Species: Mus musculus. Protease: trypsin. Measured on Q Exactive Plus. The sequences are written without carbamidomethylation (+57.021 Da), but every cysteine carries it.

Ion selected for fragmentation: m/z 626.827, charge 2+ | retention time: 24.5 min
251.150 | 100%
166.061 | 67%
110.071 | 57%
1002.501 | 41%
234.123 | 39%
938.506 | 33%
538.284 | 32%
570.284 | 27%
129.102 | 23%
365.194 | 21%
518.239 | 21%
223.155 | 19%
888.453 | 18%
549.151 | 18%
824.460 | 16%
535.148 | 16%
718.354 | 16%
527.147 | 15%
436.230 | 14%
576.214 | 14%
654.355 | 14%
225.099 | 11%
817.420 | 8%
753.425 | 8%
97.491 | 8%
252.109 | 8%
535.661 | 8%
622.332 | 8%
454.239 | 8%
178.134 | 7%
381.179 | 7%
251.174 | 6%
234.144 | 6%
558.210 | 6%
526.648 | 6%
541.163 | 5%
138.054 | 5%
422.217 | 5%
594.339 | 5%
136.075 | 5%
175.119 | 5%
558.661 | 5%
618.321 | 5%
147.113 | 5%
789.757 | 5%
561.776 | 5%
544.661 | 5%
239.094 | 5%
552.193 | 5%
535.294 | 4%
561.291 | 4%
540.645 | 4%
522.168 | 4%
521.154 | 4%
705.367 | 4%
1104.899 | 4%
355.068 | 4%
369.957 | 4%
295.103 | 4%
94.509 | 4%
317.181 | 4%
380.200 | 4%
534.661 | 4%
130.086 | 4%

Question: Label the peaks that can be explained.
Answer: {"y1 +K": 147.113, "y2 +S": 234.144, "y3 +M(+15.99)": 381.179, "y4 +H": 518.239, "y6 +TV": 718.354, "y7 +V": 817.420, "y8 +A": 888.453, "y9 +N": 1002.501, "y10++ +H": 570.284, "b2 +IH": 251.150, "b3 +N": 365.194, "b4 +A": 436.230, "b5 +V": 535.294, "y1-H2O": 129.102, "y1-NH3": 130.086, "y3-CH4SO": 317.181, "y4-CH4SO": 454.239, "y6-CH4SO": 654.355, "y7-CH4SO": 753.425, "y8-CH4SO": 824.460, "y9-CH4SO": 938.506, "y10-CH4SO++": 538.284, "y10-NH3++": 561.776, "a2": 223.155, "int(HN)": 252.109, "int(HNAV)": 422.217, "H immonium": 110.071}

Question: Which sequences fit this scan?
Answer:
#1 IHNAVTVHM(+15.99)SK, probability 99%